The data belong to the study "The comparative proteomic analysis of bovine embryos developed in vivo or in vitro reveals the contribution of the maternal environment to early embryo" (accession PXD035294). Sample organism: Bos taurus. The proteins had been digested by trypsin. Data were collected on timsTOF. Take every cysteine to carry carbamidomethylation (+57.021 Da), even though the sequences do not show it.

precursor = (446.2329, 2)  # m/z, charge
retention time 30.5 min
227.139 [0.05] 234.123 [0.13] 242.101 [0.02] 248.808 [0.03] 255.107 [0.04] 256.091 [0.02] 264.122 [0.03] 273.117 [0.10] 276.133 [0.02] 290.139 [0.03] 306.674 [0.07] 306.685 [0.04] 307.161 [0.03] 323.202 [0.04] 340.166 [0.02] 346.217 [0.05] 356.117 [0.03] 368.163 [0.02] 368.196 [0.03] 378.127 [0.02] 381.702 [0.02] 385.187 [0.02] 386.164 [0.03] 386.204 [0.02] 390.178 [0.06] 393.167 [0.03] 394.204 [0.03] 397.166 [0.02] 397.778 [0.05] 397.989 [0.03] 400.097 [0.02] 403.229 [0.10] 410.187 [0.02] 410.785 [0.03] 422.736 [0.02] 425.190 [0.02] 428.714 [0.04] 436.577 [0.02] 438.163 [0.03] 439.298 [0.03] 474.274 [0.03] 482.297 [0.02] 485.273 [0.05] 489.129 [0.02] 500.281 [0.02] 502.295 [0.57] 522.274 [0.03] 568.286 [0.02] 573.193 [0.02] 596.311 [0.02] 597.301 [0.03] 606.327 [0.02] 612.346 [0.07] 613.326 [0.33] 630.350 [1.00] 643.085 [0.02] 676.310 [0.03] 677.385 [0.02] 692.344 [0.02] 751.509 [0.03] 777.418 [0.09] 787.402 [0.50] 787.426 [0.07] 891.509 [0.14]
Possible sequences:
  NFQVLDR (firm)
Modifications: none | Chemical formula: C39H62N12O12 | Error: -10.9 ppm | Intensity explained: 58% | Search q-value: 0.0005 | Observed mass: 890.451 Da | Residues whose order the peaks leave open: D6-R7
Annotation:
630.350	y5
502.295	y4
613.326	y5-17
234.123	a2
273.117	y2-17
403.229	y3
777.418	y6
612.346	y5-18
306.674	y5-18^2
390.178	b3
485.273	y4-17
307.161	y5-17^2
290.139	y2
276.133	FQ internal
386.204	y3-17